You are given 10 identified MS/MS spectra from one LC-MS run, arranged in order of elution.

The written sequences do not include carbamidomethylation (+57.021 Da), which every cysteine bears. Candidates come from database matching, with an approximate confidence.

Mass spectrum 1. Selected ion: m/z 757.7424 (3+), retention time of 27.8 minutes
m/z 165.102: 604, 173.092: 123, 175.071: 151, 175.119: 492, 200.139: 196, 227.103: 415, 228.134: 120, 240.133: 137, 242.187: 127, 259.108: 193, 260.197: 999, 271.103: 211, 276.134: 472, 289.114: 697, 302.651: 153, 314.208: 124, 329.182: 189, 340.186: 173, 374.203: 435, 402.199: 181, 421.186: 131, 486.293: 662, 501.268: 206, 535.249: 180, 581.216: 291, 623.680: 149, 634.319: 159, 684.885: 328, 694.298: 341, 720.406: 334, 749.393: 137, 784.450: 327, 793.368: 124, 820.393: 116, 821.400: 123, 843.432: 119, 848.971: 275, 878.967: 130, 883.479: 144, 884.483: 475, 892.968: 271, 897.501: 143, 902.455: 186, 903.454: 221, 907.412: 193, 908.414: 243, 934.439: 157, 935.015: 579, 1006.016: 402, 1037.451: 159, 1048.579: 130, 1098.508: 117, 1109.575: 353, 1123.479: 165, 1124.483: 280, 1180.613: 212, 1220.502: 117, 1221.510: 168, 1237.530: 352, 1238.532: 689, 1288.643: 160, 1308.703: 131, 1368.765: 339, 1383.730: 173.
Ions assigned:
y2 +IK 260.197
y4 +PE 486.293
y9 897.501
y13 1368.765
y13²⁺ 684.885
y14²⁺ +A 720.406
y15²⁺ +K 784.450
y16²⁺ +E 848.971
y17²⁺ +A 884.483
y18²⁺ +T 935.015
y21²⁺ +GGI 1048.579
b2 +SS 175.071
b4 +GG 289.114
b5 +I 402.199
b10 902.455
b18²⁺ 843.432
b19²⁺ +V 892.968
b21²⁺ +PE 1006.016
y2-H2O 242.187
b4-H2O 271.103
a5 374.203
int(TA) 173.092
int(KA) 200.139
int(PE) 227.103
int(GGI) 228.134
int(AEK) 329.182
int(PEI) 340.186
b10 13C 903.454
ID: SSGGITAEKAPFARPAGSVPEIK picked at isotope +1
Reliability: almost certain
Modifications: none; Protein match: Malic enzyme (EmuJ_001145700, A0A068YNF1)

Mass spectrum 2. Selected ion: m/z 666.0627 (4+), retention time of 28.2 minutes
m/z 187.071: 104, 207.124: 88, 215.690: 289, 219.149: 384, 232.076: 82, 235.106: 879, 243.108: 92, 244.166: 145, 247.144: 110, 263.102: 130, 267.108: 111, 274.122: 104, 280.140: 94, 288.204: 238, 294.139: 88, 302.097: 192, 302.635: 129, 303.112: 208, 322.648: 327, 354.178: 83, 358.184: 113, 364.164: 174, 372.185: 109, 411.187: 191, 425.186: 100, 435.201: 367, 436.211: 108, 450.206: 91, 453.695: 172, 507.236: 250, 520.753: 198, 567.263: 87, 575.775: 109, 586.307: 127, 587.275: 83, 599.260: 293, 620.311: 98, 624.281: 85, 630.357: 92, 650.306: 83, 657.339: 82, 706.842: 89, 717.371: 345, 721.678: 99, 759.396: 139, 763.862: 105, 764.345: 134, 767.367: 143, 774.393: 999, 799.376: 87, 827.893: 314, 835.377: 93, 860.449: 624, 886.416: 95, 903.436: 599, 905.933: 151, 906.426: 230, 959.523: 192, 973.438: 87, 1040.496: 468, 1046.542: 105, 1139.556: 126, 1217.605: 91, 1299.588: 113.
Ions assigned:
y4 450.206
y5 +G 507.236
y6 +I 620.311
y7 +P 717.371
y8 +G 774.393
y9 +E 903.436
y10 +H 1040.496
y10²⁺ 520.753
y11 +V 1139.556
y12 +C 1299.588
y12²⁺ 650.306
y13²⁺ +L 706.842
y14²⁺ +N 763.862
y15²⁺ +A 799.376
y16²⁺ +G 827.893
y18²⁺ +GV 905.933
y22³⁺ 721.678
y23³⁺ +H 767.367
y23⁴⁺ 575.775
b2 +DF 263.102
b8²⁺ 425.186
b9²⁺ +G 453.695
b12²⁺ +VGA 567.263
b13²⁺ +N 624.281
y9-NH3 886.416
a2 235.106
int(EG) 187.071
int(GAN) 243.108
int(HE) 267.108
int(LC) 274.122
ID: DFPHGTGHGVGANLCVHEGPIGMSGR picked at isotope +2
Reliability: almost certain
Modifications: only the fixed ones; Protein match: Xaa pro aminopeptidase (EmuJ_000864100, A0A068YFP8)

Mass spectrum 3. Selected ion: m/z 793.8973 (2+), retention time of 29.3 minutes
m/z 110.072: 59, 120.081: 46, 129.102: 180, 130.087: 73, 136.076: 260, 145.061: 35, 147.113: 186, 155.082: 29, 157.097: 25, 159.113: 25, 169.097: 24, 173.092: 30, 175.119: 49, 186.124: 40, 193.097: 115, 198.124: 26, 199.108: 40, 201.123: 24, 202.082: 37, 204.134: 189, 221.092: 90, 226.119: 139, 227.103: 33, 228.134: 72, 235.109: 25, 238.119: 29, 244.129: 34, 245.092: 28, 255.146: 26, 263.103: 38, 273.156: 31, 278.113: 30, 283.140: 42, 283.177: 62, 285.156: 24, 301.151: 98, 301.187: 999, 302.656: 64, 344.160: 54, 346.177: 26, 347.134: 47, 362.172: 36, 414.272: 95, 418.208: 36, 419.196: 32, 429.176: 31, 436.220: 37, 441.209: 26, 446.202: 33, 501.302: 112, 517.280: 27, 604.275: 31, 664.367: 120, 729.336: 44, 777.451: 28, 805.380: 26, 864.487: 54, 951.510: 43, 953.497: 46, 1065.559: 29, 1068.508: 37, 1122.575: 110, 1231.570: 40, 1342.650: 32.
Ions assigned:
y1 +K 147.113
y2 +G 204.134
y3 +P 301.187
y4 +L 414.272
y5 +S 501.302
y6 +Y 664.367
y7 +I 777.451
y8 +S 864.487
y9 +S 951.510
y10 +N 1065.559
y11 +G 1122.575
b2 +GS 145.061
b3 +V 244.129
b4 +G 301.151
y1-H2O 129.102
y1-NH3 130.087
y2-H2O 186.124
y3-H2O 283.177
b3-H2O 226.119
b4-H2O 283.140
b5-H2O 446.202
a4 273.156
int(PG) 155.082
int(VG) 157.097
int(GY-CO) 193.097
int(SI) 201.123
int(NS) 202.082
int(GY) 221.092
int(GYG) 278.113
immonium Y 136.076
ID: GSVGYGNSSIYSLPGK picked at isotope +1
Reliability: almost certain
Modifications: none; Protein match: Acylamino-acid-releasing enzyme (EmuJ_000843300, A0A068Y8H5)

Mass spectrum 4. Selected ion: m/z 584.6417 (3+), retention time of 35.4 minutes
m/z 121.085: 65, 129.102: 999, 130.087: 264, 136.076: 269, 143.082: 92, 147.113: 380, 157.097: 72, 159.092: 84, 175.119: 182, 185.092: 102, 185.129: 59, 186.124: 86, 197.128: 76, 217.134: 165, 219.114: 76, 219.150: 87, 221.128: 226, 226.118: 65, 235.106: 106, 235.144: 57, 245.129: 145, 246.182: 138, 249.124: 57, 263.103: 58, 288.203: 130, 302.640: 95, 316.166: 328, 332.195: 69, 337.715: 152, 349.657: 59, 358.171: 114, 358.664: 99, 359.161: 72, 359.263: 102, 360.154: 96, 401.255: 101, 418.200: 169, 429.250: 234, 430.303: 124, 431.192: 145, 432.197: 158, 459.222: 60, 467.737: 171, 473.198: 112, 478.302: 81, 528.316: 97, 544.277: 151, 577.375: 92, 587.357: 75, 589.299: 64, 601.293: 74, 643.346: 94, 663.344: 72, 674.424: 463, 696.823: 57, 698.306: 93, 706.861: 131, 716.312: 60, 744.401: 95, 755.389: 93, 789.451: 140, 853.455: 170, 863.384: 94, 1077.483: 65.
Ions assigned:
y1 +K 147.113
y2 +V 246.182
y3 +L 359.263
y4 +A 430.303
y5 +F 577.375
y6 +P 674.424
y6²⁺ 337.715
y7 +D 789.451
b4 358.171
b5 +D 473.198
b6 +K 601.293
b7 +D 716.312
b7²⁺ 358.664
b8 +F 863.384
b8²⁺ 432.197
b10 +VD 1077.483
b13²⁺ +PFA 696.823
y1-H2O 129.102
y1-NH3 130.087
b3-NH3 226.118
b7-H2O 698.306
b7-H2O²⁺ 349.657
int(PFA) 316.166
int(FAL) 332.195
int(DPF) 360.154
int(PFAL) 429.250
int(DPFA) 431.192
int(FVDP) 459.222
int(PFALV) 528.316
ID: GGKDDKDFVDPFALVK picked at isotope +1
Reliability: almost certain
Modifications: none; Protein match: Myoferlin (EmuJ_000825200, A0A068YBK7)

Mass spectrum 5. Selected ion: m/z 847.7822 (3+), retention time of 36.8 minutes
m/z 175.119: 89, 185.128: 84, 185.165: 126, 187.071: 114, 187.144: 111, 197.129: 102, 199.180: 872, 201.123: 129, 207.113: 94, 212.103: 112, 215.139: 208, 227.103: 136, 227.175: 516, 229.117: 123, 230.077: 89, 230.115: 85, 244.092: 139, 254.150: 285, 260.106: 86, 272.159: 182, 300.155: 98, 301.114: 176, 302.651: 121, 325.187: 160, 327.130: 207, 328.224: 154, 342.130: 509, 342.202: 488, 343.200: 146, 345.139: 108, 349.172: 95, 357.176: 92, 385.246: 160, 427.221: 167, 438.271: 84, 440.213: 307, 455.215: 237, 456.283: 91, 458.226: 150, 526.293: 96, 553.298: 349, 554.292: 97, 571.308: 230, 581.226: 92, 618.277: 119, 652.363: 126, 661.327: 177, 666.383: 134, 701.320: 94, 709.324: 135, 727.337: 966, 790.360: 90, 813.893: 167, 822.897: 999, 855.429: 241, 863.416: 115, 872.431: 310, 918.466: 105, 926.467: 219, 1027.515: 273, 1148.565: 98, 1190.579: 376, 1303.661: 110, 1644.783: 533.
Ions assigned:
y3 +SDK 349.172
y7 727.337
y8 +K 855.429
y9 +A 926.467
y10 +T 1027.515
y11 +Y 1190.579
y12 +I 1303.661
y15 +PED 1644.783
y15²⁺ 822.897
y16²⁺ +V 872.431
b2 +LL 227.175
b3 +D 342.202
b6 +AGT 571.308
y7-H2O 709.324
y15-H2O²⁺ 813.893
y22-H2O²⁺ 1148.565
b6-H2O 553.298
b7-H2O 666.383
a2 199.180
int(DA) 187.071
int(TL-CO) 187.144
int(VP) 197.129
int(LD-CO) 201.123
int(AGT-H2O) 212.103
int(TL) 215.139
int(PE) 227.103
int(LD) 229.117
int(AGT) 230.115
int(DAG) 244.092
int(GTL-H2O) 254.150
int(GTL) 272.159
int(LDA) 300.155
int(TLL) 328.224
int(PED) 342.130
int(AGTL) 343.200
int(DAGT) 345.139
int(LDAG) 357.176
int(GTLL) 385.246
int(PEDI) 455.215
int(PEDIY) 618.277
ID: LLDAGTLLVPEDIYTAKPGSHSDK picked at isotope +1
Reliability: almost certain
Modifications: none; Protein match: Fimbrin (EmuJ_000786800, A0A068Y664)

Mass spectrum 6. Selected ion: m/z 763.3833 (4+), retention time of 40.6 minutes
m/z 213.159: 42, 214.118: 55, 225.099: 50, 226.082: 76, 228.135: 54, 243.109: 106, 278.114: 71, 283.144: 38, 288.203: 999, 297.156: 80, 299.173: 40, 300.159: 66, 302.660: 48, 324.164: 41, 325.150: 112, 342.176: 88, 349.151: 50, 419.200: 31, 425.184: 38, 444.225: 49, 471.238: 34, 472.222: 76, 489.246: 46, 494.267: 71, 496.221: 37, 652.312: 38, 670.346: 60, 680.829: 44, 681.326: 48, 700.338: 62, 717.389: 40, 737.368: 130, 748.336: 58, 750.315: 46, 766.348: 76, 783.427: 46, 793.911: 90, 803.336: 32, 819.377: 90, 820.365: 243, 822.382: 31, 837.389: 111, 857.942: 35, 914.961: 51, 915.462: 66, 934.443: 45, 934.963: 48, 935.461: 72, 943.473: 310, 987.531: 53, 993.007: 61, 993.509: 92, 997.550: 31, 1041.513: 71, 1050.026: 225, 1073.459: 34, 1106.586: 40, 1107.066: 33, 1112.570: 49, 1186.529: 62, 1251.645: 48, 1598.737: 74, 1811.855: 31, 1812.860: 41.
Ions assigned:
y2 +IR 288.203
y6 717.389
y8 +NR 987.531
y8²⁺ 494.267
y11²⁺ +EED 680.829
y12²⁺ +I 737.368
y13²⁺ +L 793.911
y14²⁺ +Q 857.942
y15²⁺ +N 914.961
y16²⁺ +G 943.473
y17²⁺ +V 993.007
y18²⁺ +N 1050.026
b2 +QN 243.109
b3 +V 342.176
b4 +F 489.246
b5 +Y 652.312
b6 +N 766.348
b7 +A 837.389
y16-NH3²⁺ 934.963
y18-NH3²⁺ 1041.513
b2-H2O 225.099
b2-NH3 226.082
b3-H2O 324.164
b3-NH3 325.150
b4-H2O 471.238
b4-NH3 472.222
b6-H2O 748.336
b7-H2O 819.377
b7-NH3 820.365
int(NV) 214.118
int(IN) 228.135
int(YN) 278.114
int(NAI) 299.173
int(YNA) 349.151
int(FYN) 425.184
int(FYNA) 496.221
y11²⁺ 13C 681.326
y15²⁺ 13C 915.462
y16-NH3²⁺ 13C 935.461
y17²⁺ 13C 993.509
ID: QNVFYNAINVGNQLIEEDNRGKEDIR picked at isotope +2
Reliability: almost certain
Modifications: none; Protein match: Spectrin beta chain (EmuJ_000849000, A0A068YF82)

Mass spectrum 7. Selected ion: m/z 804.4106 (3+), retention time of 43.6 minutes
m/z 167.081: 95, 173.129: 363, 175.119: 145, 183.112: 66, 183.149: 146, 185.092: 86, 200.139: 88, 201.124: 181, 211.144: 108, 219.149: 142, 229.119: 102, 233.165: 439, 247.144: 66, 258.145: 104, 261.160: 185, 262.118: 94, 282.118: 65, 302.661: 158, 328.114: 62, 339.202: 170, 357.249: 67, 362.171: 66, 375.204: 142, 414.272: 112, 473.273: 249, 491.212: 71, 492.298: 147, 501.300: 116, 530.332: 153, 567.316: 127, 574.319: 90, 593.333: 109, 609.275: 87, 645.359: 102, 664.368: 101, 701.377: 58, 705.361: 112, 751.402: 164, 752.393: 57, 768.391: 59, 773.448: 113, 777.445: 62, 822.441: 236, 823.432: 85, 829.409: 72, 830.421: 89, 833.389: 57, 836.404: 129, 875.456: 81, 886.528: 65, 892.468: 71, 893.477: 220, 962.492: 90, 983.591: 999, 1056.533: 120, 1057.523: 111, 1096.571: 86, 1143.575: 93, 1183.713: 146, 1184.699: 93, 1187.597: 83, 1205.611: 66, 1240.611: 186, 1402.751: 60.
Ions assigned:
y3 +PIK 357.249
y4 +G 414.272
y5 +S 501.300
y6 +Y 664.368
y7 +S 751.402
y8 +A 822.441
y9 +A 893.477
y10 +Y 1056.533
y11 +S 1143.575
y12 +P 1240.611
b2 +FV 247.144
b3 +D 362.171
b4 +E 491.212
b7 +PLQ 829.409
b9 +ID 1057.523
y9-H2O 875.456
a2 219.149
p²⁺ 1205.611
int(PLQ) 339.202
int(PLQID) 567.316
ID: FVDEPLQIDLPSYAASYSGPIK picked at isotope +1
Reliability: almost certain
Modifications: none; Protein match: COP9 signalosome complex subunit 1 (EmuJ_000933300, A0A068YA22)

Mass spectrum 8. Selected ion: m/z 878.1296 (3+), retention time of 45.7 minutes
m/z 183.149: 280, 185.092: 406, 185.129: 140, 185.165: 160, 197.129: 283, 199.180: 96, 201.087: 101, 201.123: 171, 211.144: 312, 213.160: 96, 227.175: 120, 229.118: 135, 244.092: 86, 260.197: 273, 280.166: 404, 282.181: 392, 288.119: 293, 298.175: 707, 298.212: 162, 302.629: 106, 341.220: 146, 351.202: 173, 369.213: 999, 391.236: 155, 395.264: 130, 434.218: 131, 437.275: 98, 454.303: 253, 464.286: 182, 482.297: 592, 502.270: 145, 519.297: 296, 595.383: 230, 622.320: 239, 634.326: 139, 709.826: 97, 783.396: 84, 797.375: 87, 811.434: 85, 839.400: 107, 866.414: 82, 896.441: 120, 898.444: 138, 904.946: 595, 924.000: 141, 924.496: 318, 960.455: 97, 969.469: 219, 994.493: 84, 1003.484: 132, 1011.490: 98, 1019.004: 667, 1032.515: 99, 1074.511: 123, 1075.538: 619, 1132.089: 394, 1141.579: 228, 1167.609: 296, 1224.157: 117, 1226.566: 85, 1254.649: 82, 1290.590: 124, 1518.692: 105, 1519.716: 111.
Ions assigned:
y2 +IK 260.197
y3 +M 391.236
y4 +Q 519.297
y5 +D 634.326
y6 +Y 797.375
y7 +T 898.444
y10 +AEQ 1226.566
y15²⁺ 904.946
y16²⁺ +E 969.469
y17²⁺ +V 1019.004
y18²⁺ +I 1075.538
y19²⁺ +L 1132.089
y20²⁺ +A 1167.609
y21²⁺ +L 1224.157
b2 +SP 185.092
b3 +L 298.175
b4 +A 369.213
b5 +L 482.297
b6 +I 595.383
y4-NH3 502.270
y15-NH3²⁺ 896.441
y16-H2O²⁺ 960.455
b3-H2O 280.166
b4-H2O 351.202
b5-H2O 464.286
a4 341.220
a5 454.303
int(PL-CO) 183.149
int(LA) 185.129
int(IV-CO) 185.165
int(LI-CO) 199.180
int(AE) 201.087
int(VE-CO) 201.123
int(PL) 211.144
int(IV) 213.160
int(LI) 227.175
int(VE) 229.118
int(DQ) 244.092
int(PLA) 282.181
int(LAL) 298.212
int(PLAL) 395.264
ID: SPLALIVEPSRELAEQTYDQMIK picked at isotope +1
Reliability: almost certain
Modifications: none; Protein match: ATP-dependent RNA helicase (EmuJ_000545600, A0A068Y0A4)

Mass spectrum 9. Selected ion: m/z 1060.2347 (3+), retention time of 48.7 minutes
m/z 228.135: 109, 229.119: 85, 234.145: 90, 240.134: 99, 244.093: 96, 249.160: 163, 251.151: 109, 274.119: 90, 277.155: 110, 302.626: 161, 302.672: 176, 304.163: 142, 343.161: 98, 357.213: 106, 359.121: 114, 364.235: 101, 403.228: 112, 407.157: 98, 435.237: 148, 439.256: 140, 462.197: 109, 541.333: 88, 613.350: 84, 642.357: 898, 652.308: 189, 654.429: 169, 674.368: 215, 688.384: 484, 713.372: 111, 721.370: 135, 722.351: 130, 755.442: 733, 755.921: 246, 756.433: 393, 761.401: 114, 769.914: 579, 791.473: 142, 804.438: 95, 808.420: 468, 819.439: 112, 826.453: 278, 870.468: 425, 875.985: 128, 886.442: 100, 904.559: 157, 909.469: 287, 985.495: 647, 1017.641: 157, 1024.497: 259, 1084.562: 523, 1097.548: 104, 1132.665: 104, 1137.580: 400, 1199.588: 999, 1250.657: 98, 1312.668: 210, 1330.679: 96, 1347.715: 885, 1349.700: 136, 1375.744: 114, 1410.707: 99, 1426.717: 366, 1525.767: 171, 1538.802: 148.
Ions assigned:
y2 +ER 304.163
y3 +V 403.228
y6 +PAA 642.357
y7 +L 755.442
y8 +D 870.468
y9 +D 985.495
y10 +V 1084.562
y11 +D 1199.588
y12 +I 1312.668
y13 +N 1426.717
y14 +V 1525.767
b3 +KID 357.213
b5 +AL 541.333
b7 +IH 791.473
b8 +L 904.559
b9 +I 1017.641
b10 +D 1132.665
b12 +NE 1375.744
b12²⁺ 688.384
b13 +Y 1538.802
b13²⁺ 769.914
b14²⁺ +I 826.453
b15²⁺ +V 875.985
b13-NH3²⁺ 761.401
int(NI) 228.135
int(ID) 229.119
int(PAA) 240.134
int(NE) 244.093
int(YI-CO) 249.160
int(IH) 251.151
int(YI) 277.155
int(IDN) 343.161
int(DNE) 359.121
int(LIH) 364.235
int(NEY) 407.157
ID: KIDALIHLIDNEYIVNIDVDDLPAAVER picked at isotope +2
Reliability: almost certain
Modifications: none; Protein match: Transmembrane 9 superfamily member (EmuJ_000488300, A0A068Y5R1)

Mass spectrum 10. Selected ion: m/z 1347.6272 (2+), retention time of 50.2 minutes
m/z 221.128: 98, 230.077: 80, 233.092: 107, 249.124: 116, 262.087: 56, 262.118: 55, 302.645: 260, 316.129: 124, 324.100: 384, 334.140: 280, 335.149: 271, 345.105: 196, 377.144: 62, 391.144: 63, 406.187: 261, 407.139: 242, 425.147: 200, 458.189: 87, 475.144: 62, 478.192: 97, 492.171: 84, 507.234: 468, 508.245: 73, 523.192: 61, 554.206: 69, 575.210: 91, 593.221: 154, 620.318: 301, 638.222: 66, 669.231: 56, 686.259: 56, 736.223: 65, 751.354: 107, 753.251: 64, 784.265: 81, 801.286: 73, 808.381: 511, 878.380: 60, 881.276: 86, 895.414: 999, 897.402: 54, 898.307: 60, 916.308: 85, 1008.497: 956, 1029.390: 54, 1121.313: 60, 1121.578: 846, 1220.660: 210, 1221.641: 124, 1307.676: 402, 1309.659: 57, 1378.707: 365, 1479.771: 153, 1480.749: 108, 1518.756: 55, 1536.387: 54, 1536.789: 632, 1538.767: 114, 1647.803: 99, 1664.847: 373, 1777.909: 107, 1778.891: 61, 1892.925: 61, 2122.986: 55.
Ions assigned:
y2 +CR 335.149
y3 +A 406.187
y4 +T 507.234
y5 +L 620.318
y6 +M 751.354
y7 +G 808.381
y8 +S 895.414
y9 +L 1008.497
y10 +I 1121.578
y11 +V 1220.660
y12 +S 1307.676
y13 +A 1378.707
y14 +T 1479.771
y15 +G 1536.789
y16 +Q 1664.847
y17 +I 1777.909
y18 +D 1892.925
b2 +YC 324.100
b3 +T 425.147
b5 +FN 686.259
b6 +D 801.286
b7 +D 916.308
b8 +I 1029.390
y8-NH3 878.380
y15-H2O 1518.756
y16-NH3 1647.803
b3-H2O 407.139
b4-H2O 554.206
b5-NH3 669.231
b6-NH3 784.265
b7-H2O 898.307
int(TF-CO) 221.128
int(ND) 230.077
int(TF) 249.124
int(CT) 262.087
int(FN) 262.118
int(NDD) 345.105
int(FND) 377.144
int(NDDI) 458.189
int(TFND) 478.192
int(FNDD) 492.171
int(CTFN) 523.192
ID: YCTFNDDIQGTASVILSGMLTACR picked at isotope +1
Reliability: almost certain
Modifications: only the fixed ones; Protein match: Malic enzyme (EmuJ_001145700, A0A068YNF1)

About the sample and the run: organism=Echinococcus multilocularis. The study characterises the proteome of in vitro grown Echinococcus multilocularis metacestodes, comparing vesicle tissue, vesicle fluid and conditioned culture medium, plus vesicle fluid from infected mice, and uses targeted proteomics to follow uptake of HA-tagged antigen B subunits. Experimental condition: material: metacestode vesicle tissue; method: nanoLC C18, Q Exactive, data-dependent label-free. The peptides come from proteins digested with trypsin. Peptides were fragmented with HCD.